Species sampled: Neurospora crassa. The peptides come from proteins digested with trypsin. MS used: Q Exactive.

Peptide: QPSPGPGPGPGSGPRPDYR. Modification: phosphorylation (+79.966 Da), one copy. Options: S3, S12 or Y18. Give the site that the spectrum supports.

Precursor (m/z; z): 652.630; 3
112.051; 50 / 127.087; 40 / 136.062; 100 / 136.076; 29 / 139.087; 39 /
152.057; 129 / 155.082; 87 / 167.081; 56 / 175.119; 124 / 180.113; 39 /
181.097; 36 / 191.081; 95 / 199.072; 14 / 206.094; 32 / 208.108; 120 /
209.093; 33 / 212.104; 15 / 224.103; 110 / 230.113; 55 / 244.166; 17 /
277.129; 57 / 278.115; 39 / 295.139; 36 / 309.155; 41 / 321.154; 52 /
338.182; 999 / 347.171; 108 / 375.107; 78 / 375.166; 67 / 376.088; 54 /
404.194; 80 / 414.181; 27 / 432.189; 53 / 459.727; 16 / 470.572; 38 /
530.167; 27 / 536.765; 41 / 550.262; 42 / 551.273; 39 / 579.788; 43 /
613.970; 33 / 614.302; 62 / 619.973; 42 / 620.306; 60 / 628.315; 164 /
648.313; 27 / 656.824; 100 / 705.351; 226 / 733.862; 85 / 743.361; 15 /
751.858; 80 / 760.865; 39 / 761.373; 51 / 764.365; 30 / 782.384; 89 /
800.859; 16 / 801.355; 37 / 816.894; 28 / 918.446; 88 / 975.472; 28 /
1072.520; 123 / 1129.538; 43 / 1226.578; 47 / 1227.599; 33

S3 bears the modification, and the peptide is QPS(ph)PGPGPGPGSGPRPDYR. The observation of y12++ at 628.315, y13++ at 656.824 and y14++ at 705.351 is consistent with S3 and inconsistent with S12. y2 at 338.182, y12++ at 628.315 and y14++ at 705.351 will fit S3 but will not fit Y18.

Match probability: 99%
Fragment annotation:
int PG-CO 127.087
imm Y 136.076
int PG 155.082
y1 175.119
b2-H2O 208.108
b2-NH3 209.093
int GPG 212.104
b3-H3PO4 295.139
int PGPG 309.155
y2-NH3 321.154
y2 338.182
b3-H2O 375.107
b3-NH3 376.088
b5-NH3 530.167
y4 550.262
y10++ 551.273
y11++ 579.788
p-H3PO4+++ 619.973
p-H3PO4+++ iso1 620.306
y12++ 628.315
y13-NH3++ 648.313
y13++ 656.824
y14++ 705.351
y15++ 733.862
b17-H3PO4++ 760.865
b17-H3PO4++ iso1 761.373
y16++ 782.384
y17-H3PO4++ 816.894